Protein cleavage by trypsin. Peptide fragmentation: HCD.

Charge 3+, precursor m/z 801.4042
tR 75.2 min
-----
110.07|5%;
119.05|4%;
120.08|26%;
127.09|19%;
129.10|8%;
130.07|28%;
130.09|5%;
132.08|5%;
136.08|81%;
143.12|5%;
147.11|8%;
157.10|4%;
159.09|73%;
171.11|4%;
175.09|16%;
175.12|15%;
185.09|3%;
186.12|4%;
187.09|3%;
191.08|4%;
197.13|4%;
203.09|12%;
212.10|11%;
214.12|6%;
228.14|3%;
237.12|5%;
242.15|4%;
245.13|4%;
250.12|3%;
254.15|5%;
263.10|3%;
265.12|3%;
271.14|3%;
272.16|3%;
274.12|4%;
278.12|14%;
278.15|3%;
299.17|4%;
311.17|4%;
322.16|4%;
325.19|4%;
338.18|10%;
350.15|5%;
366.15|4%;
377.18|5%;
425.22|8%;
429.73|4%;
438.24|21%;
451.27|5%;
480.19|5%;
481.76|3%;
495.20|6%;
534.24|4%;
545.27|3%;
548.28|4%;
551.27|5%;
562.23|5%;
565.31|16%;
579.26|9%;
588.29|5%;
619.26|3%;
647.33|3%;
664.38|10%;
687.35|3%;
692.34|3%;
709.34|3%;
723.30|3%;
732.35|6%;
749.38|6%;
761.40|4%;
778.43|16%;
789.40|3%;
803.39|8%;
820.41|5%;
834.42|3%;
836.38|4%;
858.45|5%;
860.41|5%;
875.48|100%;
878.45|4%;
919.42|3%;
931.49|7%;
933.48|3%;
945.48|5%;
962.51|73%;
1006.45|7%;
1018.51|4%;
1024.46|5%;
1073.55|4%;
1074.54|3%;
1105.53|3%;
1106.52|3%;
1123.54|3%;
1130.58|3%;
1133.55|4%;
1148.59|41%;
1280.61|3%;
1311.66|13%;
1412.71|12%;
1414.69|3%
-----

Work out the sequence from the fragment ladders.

The precursor sits at m/z 801.4042 with charge 3+, so the neutral mass is 2401.191 Da.

The y ions, taken from the C-terminus, build up from water plus a proton (19.018):
y1 175.12: +156.10 = R
y2 338.18: +163.06 = Y
y3 451.27: +113.09 = L/I
y4 565.31: +114.04 = N
y5 664.38: +99.07 = V
y6 778.43: +114.05 = N
y7 875.48: +97.05 = P
y8 962.51: +87.03 = S
y9 1148.59: +186.08 = W
y10 1311.66: +163.07 = Y
y11 1412.71: +101.05 = T
Subtract the last y ion from the whole peptide (MH+): 989.49 = a gap, not read here

b ladder, starting at 1.007 for a proton, read from the N-terminus:
b2 203.09: +202.08 = a gap, perhaps A + M, or C + V, or T + T
b3 366.15: +163.06 = Y
b4 480.19: +114.04 = N
b5 579.26: +99.07 = V
b7 749.38: +170.12 = a gap, perhaps A + V, or G + L/I
b8 820.41: +71.03 = A

b 820.41 plus y 1412.71 differs from the neutral mass plus two protons by 170.09 = a gap, not read here

Reading, N- to C-terminus: [202.08]YNV[170.12]A[170.09]TYWSPNVNLYR (unresolved stretches are given as masses). L stands for leucine or isoleucine, which have the same mass.

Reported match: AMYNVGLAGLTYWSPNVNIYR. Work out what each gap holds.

Gap 202.08 -> AM (202.078)
Gap 170.12 -> GL (170.106)
Gap 170.09 -> GL (170.106)
Its calculated mass is 2401.189 Da, and the precursor gives 2401.191.

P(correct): 99%
Fragment annotation:
* 875.48 = y7
* 136.08 = imm Y
* 159.09 = imm W
* 962.51 = y8
* 1148.59 = y9
* 438.24 = y7^2
* 565.31 = y4
* 175.09 = a2
* 778.43 = y6
* 175.12 = y1
* 278.12 = internal YN
* 1311.66 = y10
* 203.09 = b2
* 1412.71 = y11
* 212.10 = internal PN
* 664.38 = y5
* 338.18 = y2
* 579.26 = b5
* 129.10 = internal VG-CO
* 749.38 = b7
* 732.35 = b7-NH3
* 214.12 = internal NV
* 143.12 = internal GL-CO
* 480.19 = b4
* 237.12 = internal TY-CO
* 820.41 = b8
* 858.45 = y7-NH3
* 350.15 = internal YW
* 945.48 = y8-NH3
* 860.41 = b9-NH3
* 451.27 = y3
* 562.23 = b5-NH3
* 551.27 = a5
* 254.15 = internal GLT-H2O
* 1073.55 = b11-H2O
* 242.15 = internal GLA
* 171.11 = internal GL
* 311.17 = internal PNV
* 322.16 = internal YW-CO
* 274.12 = internal WS
* 186.12 = internal NV-CO
* 299.17 = internal GLAG
* 761.40 = y6-NH3
* 157.10 = internal VG
* 366.15 = b3
* 429.73 = y7-NH3^2
* 481.76 = y8^2
* 1130.58 = y9-H2O
* 1074.54 = b11-NH3
* 619.26 = b6-NH3
* 271.14 = internal NVG
* 185.09 = internal SP
* 265.12 = internal TY
* 272.16 = internal GLT
* 228.14 = internal NI
* 647.33 = y10-H2O^2
* 250.12 = internal YN-CO
Probable co-eluting peptide: NENHPMLTSVFDSPFVYFMK/3 at m/z 801.71, with y1 147.11, y2 278.15, b6 723.30, y6 834.42, y8 1018.51, b9 1024.46, y10 1280.61